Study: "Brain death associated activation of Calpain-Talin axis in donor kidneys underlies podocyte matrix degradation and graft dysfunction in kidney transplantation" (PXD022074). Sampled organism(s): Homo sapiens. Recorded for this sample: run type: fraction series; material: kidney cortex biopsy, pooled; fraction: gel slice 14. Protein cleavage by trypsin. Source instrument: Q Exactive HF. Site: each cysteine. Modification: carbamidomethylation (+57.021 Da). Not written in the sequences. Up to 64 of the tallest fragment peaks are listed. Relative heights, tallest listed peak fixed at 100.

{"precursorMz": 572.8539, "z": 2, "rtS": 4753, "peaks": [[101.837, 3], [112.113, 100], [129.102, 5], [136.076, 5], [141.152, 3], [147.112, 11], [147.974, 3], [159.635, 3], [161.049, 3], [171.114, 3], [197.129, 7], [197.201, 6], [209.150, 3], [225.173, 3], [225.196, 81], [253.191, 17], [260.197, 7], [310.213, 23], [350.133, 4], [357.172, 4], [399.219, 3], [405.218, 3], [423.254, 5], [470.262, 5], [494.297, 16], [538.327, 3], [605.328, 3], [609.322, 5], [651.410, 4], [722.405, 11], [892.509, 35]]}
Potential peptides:
1) [Delta:H(2)C(2)]-ILGLLDAYLK - fairly high, 85%
2) something else - very low, 15%
Mods: an acetaldehyde adduct on the N-terminus | Calculated monoisotopic mass: 1143.6903 Da | Mass error: +2.5 ppm | Share of listed intensity explained: 86% | Cleavages seen: 8 of 9 | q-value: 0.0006 | Order not shown by the fragments: I1-L2
Identified fragments:
ion	m/z
a(1)+	112.113
y(1)-H2O+	129.102
Imm-Y	136.076
y(1)+	147.112
LG internal	171.114
a(2)+	225.196
b(2)+	253.191
y(2)+	260.197
b(3)+	310.213
DAY internal	350.133
y(3)+	423.254
y(4)+	494.297
y(5)+	609.322
b(6)+	651.410
y(6)+	722.405
y(8)+	892.509